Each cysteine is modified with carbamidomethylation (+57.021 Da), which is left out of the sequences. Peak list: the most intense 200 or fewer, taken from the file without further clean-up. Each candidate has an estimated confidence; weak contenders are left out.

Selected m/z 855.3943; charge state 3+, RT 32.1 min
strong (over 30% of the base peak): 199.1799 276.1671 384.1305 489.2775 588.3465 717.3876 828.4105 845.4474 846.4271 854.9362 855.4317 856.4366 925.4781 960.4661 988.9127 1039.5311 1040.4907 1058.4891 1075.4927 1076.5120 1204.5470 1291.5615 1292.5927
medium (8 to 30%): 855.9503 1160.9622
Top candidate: ILQQSHAFNSM(+15.99)SEDDQEVNVTR
Conf.: very high
Mods: oxidation on M11 | Formula: C105H166N32O41S | Calculated mass: 2563.1609 Da | Precursor mass error: +0.1 ppm | Matched intensity: 69% | Backbone bonds with an ion: 11 of 21 | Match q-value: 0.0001
Interpreted peaks:
1075.49 → y9
489.28 → y4
1291.56 → y11
960.47 → y8
717.39 → y6
588.35 → y5
199.18 → a2
845.45 → y7
1039.53 → b9
276.17 → y2
828.41 → y7-NH3
988.91 → b17++
925.48 → b8
1204.55 → y10
1058.49 → y9-NH3

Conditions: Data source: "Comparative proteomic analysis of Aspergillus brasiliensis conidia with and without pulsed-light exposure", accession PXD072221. Sample from Aspergillus brasiliensis CBS 101740. The sample: strain: CBS 101740; material: conidia; treatment: pulsed light; dose: 1.24 J/cm2. Digestion: trypsin. What were the spectra measured on? Q Exactive HF.